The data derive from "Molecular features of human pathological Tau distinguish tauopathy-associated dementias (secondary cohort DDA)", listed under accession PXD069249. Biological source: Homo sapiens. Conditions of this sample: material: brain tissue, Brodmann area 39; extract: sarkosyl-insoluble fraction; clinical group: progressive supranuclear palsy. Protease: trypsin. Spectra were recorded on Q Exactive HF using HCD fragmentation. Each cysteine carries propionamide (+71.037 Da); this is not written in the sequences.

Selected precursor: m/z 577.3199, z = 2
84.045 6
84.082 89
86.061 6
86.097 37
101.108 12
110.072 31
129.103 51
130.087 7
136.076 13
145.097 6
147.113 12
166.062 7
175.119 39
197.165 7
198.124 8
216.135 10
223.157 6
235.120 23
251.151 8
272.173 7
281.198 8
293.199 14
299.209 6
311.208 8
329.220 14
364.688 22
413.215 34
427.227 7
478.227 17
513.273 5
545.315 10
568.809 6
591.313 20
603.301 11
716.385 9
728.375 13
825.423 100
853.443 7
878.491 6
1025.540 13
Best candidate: KSIPHITSDR
Conf.: 0.99
Modifications: none
Molecular formula: C49H84N16O16
Mass error: +0.1 ppm
Cleavages seen: 7 of 9
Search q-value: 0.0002
Protein match: Dihydropyrimidinase-related protein 1 (CRMP1, Q14194)
Protein positions: 7-16
Taxon: Homo sapiens
Stretches of unproven order: T7-D9
Interpreted peaks:
84.045 6 unassigned
84.082 89 immonium K-NH3
86.061 6 unassigned
86.097 37 immonium L/I
101.108 12 a1
110.072 31 immonium H
129.103 51 unassigned
130.087 7 unassigned
136.076 13 unassigned
145.097 6 unassigned
147.113 12 unassigned
166.062 7 unassigned
175.119 39 y1
197.165 7 unassigned
198.124 8 b2-H2O
216.135 10 b2
223.157 6 internal HI-CO
235.120 23 internal PH
251.151 8 internal HI
272.173 7 unassigned
281.198 8 unassigned
293.199 14 unassigned
299.209 6 unassigned
311.208 8 b3-H2O
329.220 14 b3
364.688 22 y6²⁺
413.215 34 y7²⁺
427.227 7 unassigned
478.227 17 y4
513.273 5 y9²⁺
545.315 10 b5-H2O
568.809 6 p-NH3²⁺
591.313 20 y5
603.301 11 unassigned
716.385 9 unassigned
728.375 13 y6
825.423 100 y7
853.443 7 unassigned
878.491 6 unassigned
1025.540 13 y9